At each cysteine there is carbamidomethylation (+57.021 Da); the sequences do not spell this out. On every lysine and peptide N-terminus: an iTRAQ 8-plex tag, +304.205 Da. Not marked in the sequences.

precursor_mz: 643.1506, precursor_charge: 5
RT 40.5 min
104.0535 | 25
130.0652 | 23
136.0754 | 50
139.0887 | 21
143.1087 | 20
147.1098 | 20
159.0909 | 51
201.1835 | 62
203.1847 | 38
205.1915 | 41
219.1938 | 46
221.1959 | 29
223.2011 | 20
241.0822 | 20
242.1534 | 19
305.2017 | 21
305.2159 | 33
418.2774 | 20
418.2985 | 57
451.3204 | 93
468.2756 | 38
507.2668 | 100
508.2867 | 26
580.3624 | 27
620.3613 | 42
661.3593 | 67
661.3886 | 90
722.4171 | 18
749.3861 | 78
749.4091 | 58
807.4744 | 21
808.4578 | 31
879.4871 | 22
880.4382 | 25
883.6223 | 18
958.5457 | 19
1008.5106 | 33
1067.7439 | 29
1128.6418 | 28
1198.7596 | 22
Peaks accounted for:
m/z 104.0535: immonium M
m/z 136.0754: immonium Y
m/z 305.2159: tag ion
m/z 451.3204: y1
m/z 507.2668: b2
m/z 620.3613: b3
m/z 749.4091: b4
m/z 880.4382: b5
m/z 883.6223: y2
m/z 1008.5106: b6
m/z 1067.7439: y4
m/z 1198.7596: y5
Peptide: SDLEMQYETLQEELMALKK (prob. 99%)
Monoisotopic mass: 3210.7284 Da
Mass error: -3.7 ppm
Bond coverage: 9 of 18
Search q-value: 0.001
Protein match: Keratin, type I cytoskeletal 9 (KRT9, P35527)
Taxon: Homo sapiens
Observed mass: 3210.717 Da
Order taken from the database: S1-D2, Y7-L14, A16-L17

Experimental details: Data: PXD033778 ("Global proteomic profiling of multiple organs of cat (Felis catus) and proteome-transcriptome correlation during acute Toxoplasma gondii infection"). The sample comes from Felis catus. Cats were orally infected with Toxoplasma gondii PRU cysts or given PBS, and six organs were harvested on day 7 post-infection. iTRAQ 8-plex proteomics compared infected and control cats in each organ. Tissue lysed in urea/thiourea, trypsin digestion, 8-plex iTRAQ labelling, SCX into 20 fractions, nanoLC on C18, TripleTOF 5600 data-dependent acquisition. Sample details: time: 7 days post-infection. Enzyme used for proteolysis: trypsin. Tandem mass spectra were obtained on TripleTOF 5600.